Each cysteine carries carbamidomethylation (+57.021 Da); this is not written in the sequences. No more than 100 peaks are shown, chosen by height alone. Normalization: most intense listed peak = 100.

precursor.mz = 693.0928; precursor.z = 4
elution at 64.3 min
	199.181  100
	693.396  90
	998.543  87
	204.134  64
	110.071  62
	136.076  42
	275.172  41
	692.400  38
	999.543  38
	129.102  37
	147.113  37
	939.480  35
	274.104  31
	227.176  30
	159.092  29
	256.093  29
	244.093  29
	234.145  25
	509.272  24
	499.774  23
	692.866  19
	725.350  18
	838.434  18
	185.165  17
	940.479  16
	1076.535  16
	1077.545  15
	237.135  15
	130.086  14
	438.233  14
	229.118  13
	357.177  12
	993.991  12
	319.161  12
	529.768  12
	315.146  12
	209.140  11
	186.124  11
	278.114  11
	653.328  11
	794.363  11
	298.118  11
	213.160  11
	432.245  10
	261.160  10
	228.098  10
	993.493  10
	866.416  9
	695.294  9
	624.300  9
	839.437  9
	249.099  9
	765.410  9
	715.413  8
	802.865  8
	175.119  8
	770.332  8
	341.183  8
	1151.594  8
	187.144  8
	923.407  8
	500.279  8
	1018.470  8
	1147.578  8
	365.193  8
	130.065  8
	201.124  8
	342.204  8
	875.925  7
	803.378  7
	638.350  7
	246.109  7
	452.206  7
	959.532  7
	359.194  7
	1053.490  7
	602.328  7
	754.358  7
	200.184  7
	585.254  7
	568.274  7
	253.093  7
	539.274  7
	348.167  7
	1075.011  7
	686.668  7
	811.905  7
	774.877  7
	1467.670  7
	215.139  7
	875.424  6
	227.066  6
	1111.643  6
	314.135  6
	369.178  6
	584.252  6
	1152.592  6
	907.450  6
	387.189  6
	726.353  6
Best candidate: ILDQWQHVELSDGTAHTITDAYAGK (99%)
Calculated monoisotopic mass: 2768.3406 Da
Mass error: +0.5 ppm
Share of listed intensity explained: 58%
Backbone bonds with an ion: 17 of 24
Protein's organism: Homo sapiens
Fragment assignments: y1 = 147.113, y2 = 204.134, y3 = 275.172, y4 = 438.233, y5 = 509.272, y6 = 624.300, y7 = 725.350, y8 = 838.434, y9 = 939.480, y10 = 1076.535, y11 = 1147.578, y13 2+ = 653.328, y15 2+ = 754.358, y17 2+ = 875.424, y19 2+ = 993.493, b2 = 227.176, b3 = 342.204, b14 2+ = 811.905, y1-H2O = 129.102, y1-NH3 = 130.086, y2-H2O = 186.124, y10-H2O 2+ = 529.768, y17-H2O 2+ = 866.416, b14-NH3 2+ = 803.378, a2 = 199.181, internal-TI-CO = 187.144, internal-LS = 201.124, internal-HV-CO = 209.140, internal-TI = 215.139, internal-LD = 229.118, internal-HV = 237.135, internal-DQ = 244.093, internal-DGT-H2O = 256.093, internal-DGT = 274.104, internal-QW = 315.146, internal-LDQ = 357.177, internal-QHV = 365.193, internal-WQH = 452.206, Imm-H = 110.071, Imm-Y = 136.076, Imm-W = 159.092, a2 iso1 = 200.184, y7 iso1 = 726.353, y8 iso1 = 839.437, y17 2+ iso1 = 875.925, y9 iso1 = 940.479, y19 2+ iso1 = 993.991, y10 iso1 = 1077.545

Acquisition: Source organism: Homo sapiens. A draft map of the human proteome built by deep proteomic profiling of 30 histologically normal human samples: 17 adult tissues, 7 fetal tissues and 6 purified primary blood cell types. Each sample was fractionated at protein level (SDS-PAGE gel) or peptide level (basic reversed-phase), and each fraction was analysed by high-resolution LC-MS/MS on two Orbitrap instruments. Experimental condition: clinical group: histologically normal; time: adult; material: frontal cortex; extract: basic reversed-phase peptide fractionation; method: basic reversed-phase fractionation, LTQ Orbitrap Elite; fraction: 17. The experiment used HCD for fragmentation.